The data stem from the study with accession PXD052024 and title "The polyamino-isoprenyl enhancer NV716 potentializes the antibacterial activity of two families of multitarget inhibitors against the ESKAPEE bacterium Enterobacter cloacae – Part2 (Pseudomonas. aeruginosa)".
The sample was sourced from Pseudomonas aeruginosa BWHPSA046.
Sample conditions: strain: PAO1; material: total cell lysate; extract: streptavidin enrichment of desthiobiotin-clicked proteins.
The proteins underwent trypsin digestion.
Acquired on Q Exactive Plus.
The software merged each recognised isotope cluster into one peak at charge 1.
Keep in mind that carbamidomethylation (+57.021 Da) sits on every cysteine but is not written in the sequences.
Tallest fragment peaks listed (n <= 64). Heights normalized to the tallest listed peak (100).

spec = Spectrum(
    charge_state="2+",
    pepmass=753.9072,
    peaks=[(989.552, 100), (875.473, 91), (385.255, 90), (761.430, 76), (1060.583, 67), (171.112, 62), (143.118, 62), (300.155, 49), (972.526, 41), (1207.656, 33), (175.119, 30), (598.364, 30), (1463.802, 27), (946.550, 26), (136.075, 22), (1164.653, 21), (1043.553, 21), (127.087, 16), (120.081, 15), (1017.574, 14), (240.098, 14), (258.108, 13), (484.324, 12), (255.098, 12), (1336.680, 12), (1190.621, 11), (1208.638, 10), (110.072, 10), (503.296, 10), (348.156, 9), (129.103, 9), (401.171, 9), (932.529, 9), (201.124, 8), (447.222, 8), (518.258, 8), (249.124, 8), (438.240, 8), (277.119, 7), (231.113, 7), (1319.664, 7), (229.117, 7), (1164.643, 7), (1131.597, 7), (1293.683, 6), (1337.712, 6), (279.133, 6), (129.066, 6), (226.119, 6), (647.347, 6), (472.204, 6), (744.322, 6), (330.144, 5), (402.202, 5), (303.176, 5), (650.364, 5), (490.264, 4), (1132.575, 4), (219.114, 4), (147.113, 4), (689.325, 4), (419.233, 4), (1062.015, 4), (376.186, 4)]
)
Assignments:
- y1 +R, 175.119
- y3 +PL, 385.255
- y4 +V, 484.324
- y5 +N, 598.364
- y6 +Y, 761.430
- y7 +K[Carbamyl], 932.529
- y8 +G, 989.552
- y9 +A, 1060.583
- y10 +F, 1207.656
- b2 +AV, 171.112
- b3 +E, 300.155
- b4 +F, 447.222
- b5 +A, 518.258
- y8-NH3, 972.526
- y9-NH3, 1043.553
- y10-NH3, 1190.621
- y11-NH3, 1319.664
- a2, 143.118
- a5, 490.264
- int(AG), 129.066
- int(VE-CO), 201.124
- int(FA), 219.114
- int(VE), 229.117
- int(EF-CO), 249.124
- int(EF), 277.119
- int(EFA-H2O), 330.144
- int(EFA), 348.156
- int(VEF), 376.186
- immonium F, 120.081
- immonium Y, 136.075
Peptide candidates: {"AVEFAGK[Carbamyl]YNVPLR": "90%"}
Molecular formula: C69H107N19O19 | Calculated monoisotopic mass: 1505.7991 Da | Error: +0.5 ppm | Stretches of unproven order: A1-V2, P11-L12